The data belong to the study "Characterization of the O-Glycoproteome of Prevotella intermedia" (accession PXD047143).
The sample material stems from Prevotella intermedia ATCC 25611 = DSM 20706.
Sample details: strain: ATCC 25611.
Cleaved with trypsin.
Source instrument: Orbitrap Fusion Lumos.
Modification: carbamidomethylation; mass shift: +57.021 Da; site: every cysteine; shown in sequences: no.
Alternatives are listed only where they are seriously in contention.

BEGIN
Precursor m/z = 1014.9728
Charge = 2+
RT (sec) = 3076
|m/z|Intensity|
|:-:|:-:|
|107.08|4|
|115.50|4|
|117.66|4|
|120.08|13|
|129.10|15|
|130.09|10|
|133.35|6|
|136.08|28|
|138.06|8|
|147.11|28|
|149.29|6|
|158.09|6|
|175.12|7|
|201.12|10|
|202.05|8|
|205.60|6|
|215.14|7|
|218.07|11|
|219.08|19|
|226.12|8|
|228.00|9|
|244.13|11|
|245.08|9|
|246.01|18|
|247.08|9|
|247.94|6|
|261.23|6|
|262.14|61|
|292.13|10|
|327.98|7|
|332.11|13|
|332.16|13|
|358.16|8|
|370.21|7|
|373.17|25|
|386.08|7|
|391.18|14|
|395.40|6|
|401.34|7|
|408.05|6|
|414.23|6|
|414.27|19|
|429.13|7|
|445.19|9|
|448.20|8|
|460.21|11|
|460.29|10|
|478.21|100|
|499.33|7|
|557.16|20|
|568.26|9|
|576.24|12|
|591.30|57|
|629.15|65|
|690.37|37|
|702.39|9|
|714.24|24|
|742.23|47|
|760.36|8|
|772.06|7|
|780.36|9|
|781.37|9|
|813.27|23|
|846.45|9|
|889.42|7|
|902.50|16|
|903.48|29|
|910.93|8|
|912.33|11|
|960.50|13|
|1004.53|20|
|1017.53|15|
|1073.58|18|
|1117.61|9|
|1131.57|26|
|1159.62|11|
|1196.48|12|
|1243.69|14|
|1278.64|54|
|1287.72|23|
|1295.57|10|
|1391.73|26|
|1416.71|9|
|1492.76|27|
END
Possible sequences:
#1 AM(ox)LEDIAVLTGGVVISEDK plus an iron(III) ion in place of three protons (+52.911 Da), site not determined (confidence 90%)
Labelled peaks: [(129.10, "y1-H2O"), (130.09, "y1-NH3"), (147.11, "y1"), (201.12, "internal IS"), (215.14, "internal LT"), (219.08, "b2"), (244.13, "y2-H2O"), (245.08, "internal ED"), (262.14, "y2"), (332.11, "internal SED"), (332.16, "b3"), (373.17, "y3-H2O"), (391.18, "y3"), (445.19, "internal ISED"), (460.21, "y4-H2O"), (478.21, "y4"), (591.30, "y5"), (629.15, "b5"), (690.37, "y6"), (714.24, "a6"), (742.23, "b6"), (813.27, "b7"), (846.45, "y8"), (903.48, "y9"), (912.33, "b8"), (1004.53, "y10"), (1117.61, "y11"), (1287.72, "y13")]